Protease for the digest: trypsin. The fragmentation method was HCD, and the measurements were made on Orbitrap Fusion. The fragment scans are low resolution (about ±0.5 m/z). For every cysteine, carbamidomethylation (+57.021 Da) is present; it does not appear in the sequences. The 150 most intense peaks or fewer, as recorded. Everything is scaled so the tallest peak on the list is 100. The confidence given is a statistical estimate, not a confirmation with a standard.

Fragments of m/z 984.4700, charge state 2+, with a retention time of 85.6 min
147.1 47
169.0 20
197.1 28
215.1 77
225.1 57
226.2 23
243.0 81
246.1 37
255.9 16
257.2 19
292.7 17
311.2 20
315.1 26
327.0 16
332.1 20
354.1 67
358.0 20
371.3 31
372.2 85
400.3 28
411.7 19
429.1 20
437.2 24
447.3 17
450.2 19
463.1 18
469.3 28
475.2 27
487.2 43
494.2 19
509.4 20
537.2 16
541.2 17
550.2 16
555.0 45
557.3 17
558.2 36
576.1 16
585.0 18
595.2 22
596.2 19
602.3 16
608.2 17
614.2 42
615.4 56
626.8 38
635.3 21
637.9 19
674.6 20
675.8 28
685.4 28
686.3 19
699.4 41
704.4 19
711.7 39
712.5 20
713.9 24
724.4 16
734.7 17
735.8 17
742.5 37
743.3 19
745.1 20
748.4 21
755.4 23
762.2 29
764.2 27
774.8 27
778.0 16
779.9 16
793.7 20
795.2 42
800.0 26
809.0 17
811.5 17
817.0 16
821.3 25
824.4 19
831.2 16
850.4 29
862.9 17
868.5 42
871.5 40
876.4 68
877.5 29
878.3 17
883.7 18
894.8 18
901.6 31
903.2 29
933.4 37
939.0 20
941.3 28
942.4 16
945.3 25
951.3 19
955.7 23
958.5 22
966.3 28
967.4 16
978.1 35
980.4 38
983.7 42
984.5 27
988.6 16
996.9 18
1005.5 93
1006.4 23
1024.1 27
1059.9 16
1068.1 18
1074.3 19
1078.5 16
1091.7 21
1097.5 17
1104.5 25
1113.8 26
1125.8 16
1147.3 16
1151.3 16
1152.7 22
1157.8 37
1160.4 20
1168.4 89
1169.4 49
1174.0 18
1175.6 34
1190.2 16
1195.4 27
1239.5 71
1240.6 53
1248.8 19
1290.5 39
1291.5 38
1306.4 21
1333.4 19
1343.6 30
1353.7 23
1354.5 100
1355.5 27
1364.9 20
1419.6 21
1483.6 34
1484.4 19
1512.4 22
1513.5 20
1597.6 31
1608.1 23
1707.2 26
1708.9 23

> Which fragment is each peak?
y1 +K (147.1) | y2 +V (246.1) | y4 +QL (487.2) | y5 +A (558.2) | y6 +G (615.4) | y7 +M[+15.9949] (762.2) | y8 +N (876.4) | y9 +E (1005.5) | y10 +Y (1168.4) | y11 +A (1239.5) | y12 +D (1354.5) | y13 +E (1483.6) | y13(2+) (742.5) | b2 +EI (243.0) | b3 +E (372.2) | b5 +LE (614.2) | y4-H2O (469.3) | y5-NH3 (541.2) | b2-H2O (225.1) | b3-H2O (354.1) | b8-H2O (945.3) | b9-H2O (1074.3) | a2 (215.1) | y8+i (877.5) | y9+i (1006.4) | y10+i (1169.4) | y11+i (1240.6) | y12+i (1355.5) | y13+i (1484.4)

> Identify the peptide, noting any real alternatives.
EIELEDAYENM[+15.9949]GAQLVK - 0.99

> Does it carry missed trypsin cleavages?
Missed sites: 0.

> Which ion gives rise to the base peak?
m/z 1354.5 corresponds to y12, i.e. the last 12 residues (DAYENMGAQLVK), charge 1+.

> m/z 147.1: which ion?
m/z 147.1 = y1; the last residue (K), charge 1+.